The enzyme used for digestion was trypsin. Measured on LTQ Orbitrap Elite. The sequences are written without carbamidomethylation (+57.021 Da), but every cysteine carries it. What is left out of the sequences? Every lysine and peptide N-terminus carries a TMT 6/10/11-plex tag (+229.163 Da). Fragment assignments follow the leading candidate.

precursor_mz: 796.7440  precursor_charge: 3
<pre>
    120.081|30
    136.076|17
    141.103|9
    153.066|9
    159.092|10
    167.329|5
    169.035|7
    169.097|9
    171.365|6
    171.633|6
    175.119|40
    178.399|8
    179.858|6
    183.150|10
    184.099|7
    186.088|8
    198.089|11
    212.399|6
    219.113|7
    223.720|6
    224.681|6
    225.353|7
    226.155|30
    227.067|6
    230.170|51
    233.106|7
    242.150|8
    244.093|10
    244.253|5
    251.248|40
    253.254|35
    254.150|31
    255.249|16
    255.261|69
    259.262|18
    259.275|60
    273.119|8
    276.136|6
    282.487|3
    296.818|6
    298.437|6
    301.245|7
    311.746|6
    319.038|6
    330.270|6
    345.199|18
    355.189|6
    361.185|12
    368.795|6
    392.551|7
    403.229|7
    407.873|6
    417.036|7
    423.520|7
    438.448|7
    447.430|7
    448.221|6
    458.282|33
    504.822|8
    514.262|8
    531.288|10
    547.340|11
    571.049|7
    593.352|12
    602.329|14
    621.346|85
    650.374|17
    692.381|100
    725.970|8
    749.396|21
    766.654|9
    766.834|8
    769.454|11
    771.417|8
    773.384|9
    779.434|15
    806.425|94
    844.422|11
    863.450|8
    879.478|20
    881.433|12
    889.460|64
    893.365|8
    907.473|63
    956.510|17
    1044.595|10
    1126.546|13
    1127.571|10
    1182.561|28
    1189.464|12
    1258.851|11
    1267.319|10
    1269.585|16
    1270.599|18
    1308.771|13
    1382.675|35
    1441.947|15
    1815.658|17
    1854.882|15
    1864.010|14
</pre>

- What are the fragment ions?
  y1 +R 175.119
y3 +AD 361.185
y5 +GI 531.288
y6 +A 602.329
y7 +F 749.396
y12 1182.561
y13 +S 1269.585
y14 +L 1382.675
b1 +D 345.199
b2 +L 458.282
b3 +Y 621.346
b4 +A 692.381
b5 +N 806.425
b6 +T 907.473
y2-NH3 273.119
y5-NH3 514.262
b6-H2O 889.460
a3 593.352
a6 879.478
AN internal 186.088
FA internal 219.113
AGI internal 242.150
FAG internal 276.136
Imm-F 120.081
Imm-Y 136.076
intact tag 230.170
y13 M+1 1270.599

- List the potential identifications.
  {"DLYANTVLSGGSTMFAGIADR": "99%"}

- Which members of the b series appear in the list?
  b1, b2, b3, b4, b5 and b6.

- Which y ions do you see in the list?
  y1, y3, y5, y6, y7, y12, y13 and y14.

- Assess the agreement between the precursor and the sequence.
  Calc. m/z 796.7404, error +4.5 ppm.